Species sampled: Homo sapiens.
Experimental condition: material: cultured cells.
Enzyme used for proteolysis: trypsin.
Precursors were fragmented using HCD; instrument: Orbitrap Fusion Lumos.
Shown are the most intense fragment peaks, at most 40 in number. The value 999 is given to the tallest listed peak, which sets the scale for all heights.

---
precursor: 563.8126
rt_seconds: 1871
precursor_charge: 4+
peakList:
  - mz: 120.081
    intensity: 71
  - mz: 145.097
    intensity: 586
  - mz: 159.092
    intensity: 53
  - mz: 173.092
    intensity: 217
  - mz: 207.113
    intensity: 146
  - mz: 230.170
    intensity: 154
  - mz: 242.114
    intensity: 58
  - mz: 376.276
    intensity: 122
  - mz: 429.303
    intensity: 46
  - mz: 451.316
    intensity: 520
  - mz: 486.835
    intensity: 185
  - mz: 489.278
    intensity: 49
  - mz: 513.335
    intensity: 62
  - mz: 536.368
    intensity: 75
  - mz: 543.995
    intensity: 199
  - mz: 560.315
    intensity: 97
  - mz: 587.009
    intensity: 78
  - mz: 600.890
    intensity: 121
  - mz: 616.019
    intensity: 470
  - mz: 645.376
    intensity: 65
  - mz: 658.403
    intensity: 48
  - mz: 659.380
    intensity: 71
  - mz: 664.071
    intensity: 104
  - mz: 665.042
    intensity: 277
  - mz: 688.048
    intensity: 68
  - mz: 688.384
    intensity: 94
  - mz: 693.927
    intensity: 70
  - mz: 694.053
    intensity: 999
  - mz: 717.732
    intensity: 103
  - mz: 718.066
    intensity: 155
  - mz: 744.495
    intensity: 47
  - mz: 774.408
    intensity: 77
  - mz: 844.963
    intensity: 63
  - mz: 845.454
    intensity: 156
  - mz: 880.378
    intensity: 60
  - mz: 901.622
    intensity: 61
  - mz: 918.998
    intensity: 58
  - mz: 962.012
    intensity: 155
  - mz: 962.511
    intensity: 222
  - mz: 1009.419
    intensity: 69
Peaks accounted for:
  376.28 y1
  901.62 y4
  451.32 y4++
  486.84 y5++
  536.37 y6++
  600.89 y7++
  658.40 y8++
  693.93 y9++
  544.00 y11+++
  587.01 y12+++
  616.02 y13+++
  665.04 y14+++
  694.05 y15+++
  717.73 y16+++
  173.09 b2
  242.11 b3-H2O
  145.10 a2
  429.30 int AK[TMT6plex]
  120.08 imm. F
  230.17 tag ion
  718.07 y16+++ 13C
Leading candidate: TASFSESRADEVAPAK[TMT6plex]K[TMT6plex]
Est. probability: 99%
Theoretical neutral mass: 2251.2214 Da; Mass error: -0.0 ppm; Intensity explained: 73%; Backbone bonds with an ion: 13 of 16; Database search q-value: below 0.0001; Protein: ATP-citrate synthase (ACLY, P53396); Location: 453-469; Neutral mass: 2251.221 Da; Residues whose order the peaks leave open: S7-R8, P14-K16